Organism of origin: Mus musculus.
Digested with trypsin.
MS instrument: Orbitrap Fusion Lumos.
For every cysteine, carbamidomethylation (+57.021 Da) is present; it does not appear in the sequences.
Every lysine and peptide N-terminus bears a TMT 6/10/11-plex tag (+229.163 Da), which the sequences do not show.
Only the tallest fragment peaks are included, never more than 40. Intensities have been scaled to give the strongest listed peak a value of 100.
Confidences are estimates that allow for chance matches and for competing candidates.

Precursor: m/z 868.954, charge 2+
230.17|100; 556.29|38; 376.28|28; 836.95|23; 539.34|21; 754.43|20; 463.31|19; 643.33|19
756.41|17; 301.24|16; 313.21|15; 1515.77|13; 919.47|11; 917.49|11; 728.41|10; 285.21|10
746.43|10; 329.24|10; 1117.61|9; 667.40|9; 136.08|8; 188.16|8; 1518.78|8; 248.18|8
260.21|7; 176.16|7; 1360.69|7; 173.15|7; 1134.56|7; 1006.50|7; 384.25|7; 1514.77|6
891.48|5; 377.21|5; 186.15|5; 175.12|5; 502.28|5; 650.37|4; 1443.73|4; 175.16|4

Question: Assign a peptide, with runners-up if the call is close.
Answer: M(ox)AGDSLYSQYK (firm)

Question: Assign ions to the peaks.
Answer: 136.08 -> imm Y, 230.17 -> whole tag, 376.28 -> y1, 377.21 -> b1, 384.25 -> b2-CH4SO, 539.34 -> y2, 556.29 -> b4-CH4SO, 643.33 -> b5-CH4SO, 650.37 -> y3-NH3, 667.40 -> y3, 754.43 -> y4, 756.41 -> b6-CH4SO, 836.95 -> parent-CH4SO++, 917.49 -> y5, 919.47 -> b7-CH4SO, 1006.50 -> b8-CH4SO, 1117.61 -> y7, 1134.56 -> b9-CH4SO, 1360.69 -> y10

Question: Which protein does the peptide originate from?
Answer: Isoform 2 of Actin-binding LIM protein 2 (Ablim2, Q8BL65-2), residues 499 to 509 (not unique: other genes encoding it, 4).